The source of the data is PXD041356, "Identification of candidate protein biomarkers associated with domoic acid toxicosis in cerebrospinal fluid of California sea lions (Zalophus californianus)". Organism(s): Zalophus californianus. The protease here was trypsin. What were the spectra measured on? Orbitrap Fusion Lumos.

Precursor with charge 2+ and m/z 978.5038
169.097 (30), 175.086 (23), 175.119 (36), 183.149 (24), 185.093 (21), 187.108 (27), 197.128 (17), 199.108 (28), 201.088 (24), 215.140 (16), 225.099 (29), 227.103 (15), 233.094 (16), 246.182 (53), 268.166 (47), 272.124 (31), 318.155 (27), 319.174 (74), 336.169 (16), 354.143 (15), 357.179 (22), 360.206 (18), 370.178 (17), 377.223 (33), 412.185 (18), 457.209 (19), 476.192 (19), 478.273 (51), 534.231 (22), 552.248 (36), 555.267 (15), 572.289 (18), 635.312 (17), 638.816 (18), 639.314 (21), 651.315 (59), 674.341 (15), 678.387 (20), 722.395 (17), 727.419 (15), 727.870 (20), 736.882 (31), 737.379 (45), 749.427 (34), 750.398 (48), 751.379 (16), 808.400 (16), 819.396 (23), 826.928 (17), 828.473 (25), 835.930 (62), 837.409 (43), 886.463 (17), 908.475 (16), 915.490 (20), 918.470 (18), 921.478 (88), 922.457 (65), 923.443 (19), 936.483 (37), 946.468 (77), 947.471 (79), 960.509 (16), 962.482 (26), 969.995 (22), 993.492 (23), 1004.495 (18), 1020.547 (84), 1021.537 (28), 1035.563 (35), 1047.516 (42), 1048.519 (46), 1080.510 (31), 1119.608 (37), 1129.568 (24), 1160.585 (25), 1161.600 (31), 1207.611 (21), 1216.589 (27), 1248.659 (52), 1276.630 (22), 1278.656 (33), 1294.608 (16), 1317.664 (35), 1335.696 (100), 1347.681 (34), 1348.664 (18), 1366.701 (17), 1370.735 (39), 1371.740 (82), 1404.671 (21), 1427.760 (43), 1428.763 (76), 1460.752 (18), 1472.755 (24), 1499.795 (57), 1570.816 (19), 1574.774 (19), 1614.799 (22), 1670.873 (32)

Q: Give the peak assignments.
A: 169.097: b2-H2O | 187.108: b2 | 246.182: y2 | 268.166: b3-H2O | 272.124: int(VGD) | 336.169: int(PTH) | 354.143: int(HSE) | 377.223: y3 | 478.273: y4 | 552.248: int(PTHSE) | 651.315: int(PTHSEV) | 674.341: b14-H2O²⁺ | 678.387: y6 | 727.870: y14-H2O²⁺ | 736.882: y14²⁺ | 737.379: y14²⁺ iso1 | 749.427: y7 | 819.396: b8-H2O | 826.928: y16-H2O²⁺ | 835.930: y16²⁺ | 837.409: b8 | 918.470: b9-H2O | 921.478: y9 | 936.483: b9 | 969.995: precursor-NH3²⁺ | 1020.547: y10 | 1035.563: b10 | 1119.608: y11 | 1207.611: b12 | 1248.659: y12 | 1278.656: b13 | 1317.664: y13-H2O | 1335.696: y13 | 1347.681: b14-H2O | 1460.752: b15-H2O | 1472.755: y14 | 1670.873: y16

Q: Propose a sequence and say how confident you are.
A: VSVPTHSEVVGDASLTMVK - fairly confident, 90%